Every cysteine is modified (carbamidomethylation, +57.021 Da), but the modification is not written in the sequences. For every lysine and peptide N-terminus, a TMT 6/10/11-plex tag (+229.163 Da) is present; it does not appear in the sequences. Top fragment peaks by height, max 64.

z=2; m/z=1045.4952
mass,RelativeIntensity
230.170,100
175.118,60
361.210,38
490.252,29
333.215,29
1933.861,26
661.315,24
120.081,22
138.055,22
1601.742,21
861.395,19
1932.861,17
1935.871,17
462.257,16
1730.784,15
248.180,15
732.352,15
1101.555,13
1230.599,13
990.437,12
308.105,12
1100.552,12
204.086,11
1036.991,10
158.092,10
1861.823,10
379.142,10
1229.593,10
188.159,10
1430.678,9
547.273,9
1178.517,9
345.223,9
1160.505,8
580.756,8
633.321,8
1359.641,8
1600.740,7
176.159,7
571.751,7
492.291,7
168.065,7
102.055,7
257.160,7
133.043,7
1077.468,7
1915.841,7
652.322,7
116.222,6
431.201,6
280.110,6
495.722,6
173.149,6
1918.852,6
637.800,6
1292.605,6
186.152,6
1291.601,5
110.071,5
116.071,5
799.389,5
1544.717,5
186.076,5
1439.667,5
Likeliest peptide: MEGNAEESTLFCFAVR
Confidence in the match: 99%
Lower-ranked matches: none in contention
Calculated monoisotopic mass: 2088.9812 Da | Precursor mass error: -2.5 ppm | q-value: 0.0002
Peak annotations: 102.055 -> E immonium, 120.081 -> F immonium, 133.043 -> C(cam) immonium, 158.092 -> y1-NH3, 175.118 -> y1, 230.170 -> whole tag, 257.160 -> y2-NH3, 280.110 -> FC-CO internal, 308.105 -> FC internal, 333.215 -> a1, 345.223 -> y3, 361.210 -> b1, 379.142 -> CFA internal, 462.257 -> a2, 490.252 -> b2, 492.291 -> y4, 547.273 -> b3, 633.321 -> a4, 652.322 -> y5, 661.315 -> b4, 732.352 -> b5, 799.389 -> y6, 861.395 -> b6, 990.437 -> b7, 1077.468 -> b8, 1100.552 -> y9, 1101.555 -> y9 isotope, 1160.505 -> b9-H2O, 1178.517 -> b9, 1229.593 -> y10, 1230.599 -> y10 isotope, 1291.601 -> b10, 1292.605 -> b10 isotope, 1600.740 -> y14

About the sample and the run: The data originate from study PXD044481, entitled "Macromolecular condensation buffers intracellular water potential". Sample organism: Mus musculus. Sample details: material: primary lung fibroblasts; tmt channels: control, hypoosmotic, hyperosmotic, low temperature, high temperature (duplicates) mixed in one run. Protease used: trypsin. Recorded with HCD fragmentation (instrument: Q Exactive).